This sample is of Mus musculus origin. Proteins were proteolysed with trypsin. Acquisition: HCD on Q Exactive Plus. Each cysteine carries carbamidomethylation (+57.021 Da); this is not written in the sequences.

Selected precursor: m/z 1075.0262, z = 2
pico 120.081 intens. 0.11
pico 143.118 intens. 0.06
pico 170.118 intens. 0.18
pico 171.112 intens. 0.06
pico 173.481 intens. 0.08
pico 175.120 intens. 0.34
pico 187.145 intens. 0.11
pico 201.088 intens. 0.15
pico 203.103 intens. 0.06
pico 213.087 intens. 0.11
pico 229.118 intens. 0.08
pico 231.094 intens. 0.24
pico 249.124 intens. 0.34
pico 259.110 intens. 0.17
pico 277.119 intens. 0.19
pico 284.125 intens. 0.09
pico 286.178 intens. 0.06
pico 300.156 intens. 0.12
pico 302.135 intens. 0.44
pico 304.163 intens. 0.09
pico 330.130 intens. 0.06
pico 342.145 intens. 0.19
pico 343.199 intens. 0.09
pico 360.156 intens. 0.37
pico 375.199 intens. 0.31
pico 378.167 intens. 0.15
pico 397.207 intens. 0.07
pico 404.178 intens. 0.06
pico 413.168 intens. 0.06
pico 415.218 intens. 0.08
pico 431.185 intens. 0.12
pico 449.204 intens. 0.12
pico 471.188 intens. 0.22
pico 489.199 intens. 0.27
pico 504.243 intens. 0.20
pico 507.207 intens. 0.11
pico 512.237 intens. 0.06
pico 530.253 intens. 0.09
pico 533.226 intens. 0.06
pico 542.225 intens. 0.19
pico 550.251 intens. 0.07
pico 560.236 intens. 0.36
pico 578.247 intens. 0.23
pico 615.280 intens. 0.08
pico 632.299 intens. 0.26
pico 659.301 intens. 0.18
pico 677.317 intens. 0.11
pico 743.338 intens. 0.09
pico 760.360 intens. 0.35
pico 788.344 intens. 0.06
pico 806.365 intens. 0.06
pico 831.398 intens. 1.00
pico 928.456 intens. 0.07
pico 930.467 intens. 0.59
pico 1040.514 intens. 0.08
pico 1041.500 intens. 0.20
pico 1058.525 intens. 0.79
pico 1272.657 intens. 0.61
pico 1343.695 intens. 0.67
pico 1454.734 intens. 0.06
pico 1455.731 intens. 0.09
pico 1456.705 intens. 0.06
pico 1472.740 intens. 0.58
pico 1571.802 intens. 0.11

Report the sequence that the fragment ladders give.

Given a precursor m/z of 1075.0262 and a charge of 2+, the neutral mass equals 2148.038 Da.

With water plus a proton (19.018) as the starting point, the y ladder from the C-terminus reads:
y1 175.120: +156.102 = R
y2 304.163: +129.043 = E
y3 375.199: +71.036 = A
y4 504.243: +129.044 = E
y5 632.299: +128.056 = Q
y6 760.360: +128.061 = Q
y7 831.398: +71.038 = A
y8 930.467: +99.069 = V
y9 1058.525: +128.058 = Q
y ion 1272.657: +214.132 = a gap that may be L/I + T (this step gives no order)
y ion 1343.695: +71.038 = A
y ion 1472.740: +129.045 = E
y ion 1571.802: +99.062 = V
Whole peptide (MH+) minus the last y ion: 577.24 = a gap of unknown composition

b series, reading in from the N-terminus, initial value a proton (1.007):
b2 277.119: +276.112 = a gap that may be E + F (this step gives no order)
b3 378.167: +101.048 = T
b4 507.207: +129.040 = E
b5 578.247: +71.040 = A
b6 677.317: +99.070 = V
b7 806.365: +129.048 = E

Result: <276.112>TEAVEA<214.132>QVAQQEAER, incomplete where a mass is shown.

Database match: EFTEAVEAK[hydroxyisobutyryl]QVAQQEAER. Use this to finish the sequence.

The gap of 276.112 is EF, calculated 276.111.
The gap of 214.132 is K[hydroxyisobutyryl], calculated 214.132.
Its calculated mass is 2148.033 Da, and the precursor gives 2148.038.

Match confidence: 0.90
Peak labels:
120.081	immonium F
143.118	int(AV-CO)
171.112	int(AV)
175.120	y1+
201.088	int(EA)
229.118	int(VE)
249.124	a2+
259.110	b2-H2O+
277.119	b2+
284.125	int(TEA-H2O)
286.178	int(AK[hydroxyisobutyryl])
300.156	int(EAV)
302.135	int(TEA)
304.163	y2+
330.130	int(EAE)
343.199	int(K[hydroxyisobutyryl]Q)
360.156	b3-H2O+
375.199	y3+
378.167	b3+
397.207	int(EAK[hydroxyisobutyryl]-H2O)
415.218	int(EAK[hydroxyisobutyryl])
449.204	int(FTEA)
489.199	b4-H2O+
504.243	y4+
507.207	b4+
550.251	a5+
560.236	b5-H2O+
578.247	b5+
615.280	y5-NH3+
632.299	y5+
659.301	b6-H2O+
677.317	b6+
743.338	y6-NH3+
760.360	y6+
788.344	b7-H2O+
806.365	b7+
831.398	y7+
928.456	y16-NH3++
930.467	y8+
1040.514	y9-H2O+
1041.500	y9-NH3+
1058.525	y9+
1272.657	y10+
1343.695	y11+
1454.734	y12-H2O+
1455.731	y12-H2O+ isotope
1472.740	y12+
1571.802	y13+